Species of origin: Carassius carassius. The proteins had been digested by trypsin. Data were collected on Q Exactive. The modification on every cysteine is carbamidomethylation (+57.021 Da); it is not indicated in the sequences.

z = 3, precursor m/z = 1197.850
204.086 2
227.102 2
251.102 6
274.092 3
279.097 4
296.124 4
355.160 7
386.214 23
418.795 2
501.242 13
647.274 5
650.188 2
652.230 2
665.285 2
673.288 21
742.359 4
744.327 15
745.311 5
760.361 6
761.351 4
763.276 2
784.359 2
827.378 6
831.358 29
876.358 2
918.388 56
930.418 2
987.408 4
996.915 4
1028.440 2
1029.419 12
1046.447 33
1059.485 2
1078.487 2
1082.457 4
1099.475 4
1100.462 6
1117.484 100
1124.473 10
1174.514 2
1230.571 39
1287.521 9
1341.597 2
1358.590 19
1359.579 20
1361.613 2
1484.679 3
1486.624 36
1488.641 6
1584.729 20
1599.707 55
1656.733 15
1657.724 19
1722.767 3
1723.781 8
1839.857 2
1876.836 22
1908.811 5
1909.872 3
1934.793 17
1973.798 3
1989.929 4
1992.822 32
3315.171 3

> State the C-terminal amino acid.
Arginine, i.e. R.

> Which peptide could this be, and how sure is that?
DYFGDFIEHYAQLGPSS[Phospho]PEQIAQSSAGDDGGPR, probability 98%

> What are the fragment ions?
1117.484 y12; 918.388 y10; 1599.707 b13; 1230.571 y13; 1486.624 b12; 1046.447 y11; 1992.822 y20; 831.358 y9; 386.214 y4; 673.288 y7; 1584.729 y16; 1657.724 b14 isotope; 744.327 y8; 1656.733 b14; 501.242 y5; 1029.419 y11-NH3; 1124.473 b9; 1287.521 b10; 355.160 internal PEQ; 1100.462 y12-NH3; 827.378 y17-H3PO4++; 1488.641 b27++; 251.102 a2; 1099.475 y12-H2O; 996.915 y20++; 279.097 b2; 987.408 b8; 1028.440 y11-H2O; 1341.597 y14-NH3; 784.359 y16-NH3++; 876.358 y17++; 227.102 internal PE

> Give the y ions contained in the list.
y4, y5, y7, y8, y9, y10, y11, y12, y13, y16, y17 and y20.

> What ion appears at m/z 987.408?
Peak m/z 987.408 -> b8: the first 8 residues (DYFGDFIE), charge 1+.

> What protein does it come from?
Transcriptional regulator protein Pur-beta (purbb, A0A6P6Q9N2, Carassius auratus), residues 76 to 108.

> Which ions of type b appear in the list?
b2, b8, b9, b10, b12, b13, b14 and b27.